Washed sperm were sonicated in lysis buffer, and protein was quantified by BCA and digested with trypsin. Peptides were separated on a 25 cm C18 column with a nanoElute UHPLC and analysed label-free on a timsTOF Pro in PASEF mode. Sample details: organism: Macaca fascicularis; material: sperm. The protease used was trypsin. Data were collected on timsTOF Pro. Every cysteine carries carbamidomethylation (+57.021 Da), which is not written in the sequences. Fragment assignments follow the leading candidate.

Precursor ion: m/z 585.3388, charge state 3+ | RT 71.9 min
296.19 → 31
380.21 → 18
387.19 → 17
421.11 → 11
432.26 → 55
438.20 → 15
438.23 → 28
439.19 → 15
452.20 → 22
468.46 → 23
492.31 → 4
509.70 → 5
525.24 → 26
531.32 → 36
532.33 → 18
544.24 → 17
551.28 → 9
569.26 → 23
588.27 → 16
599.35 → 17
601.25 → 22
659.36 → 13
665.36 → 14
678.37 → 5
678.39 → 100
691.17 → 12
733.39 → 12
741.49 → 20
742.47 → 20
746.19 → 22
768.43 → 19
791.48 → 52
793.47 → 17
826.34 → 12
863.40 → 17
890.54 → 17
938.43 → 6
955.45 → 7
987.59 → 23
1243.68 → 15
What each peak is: y4 432.26 | y5 531.32 | y6 678.39 | y7 791.48 | y8 890.54 | y9 987.59 | b3-H2O 296.19
Top candidate: LTVIPQDPVLFVGTVR
Probability: 0.90
Lower-ranked matches: none
Formula: C82H136N20O22
Mass error: -11.0 ppm
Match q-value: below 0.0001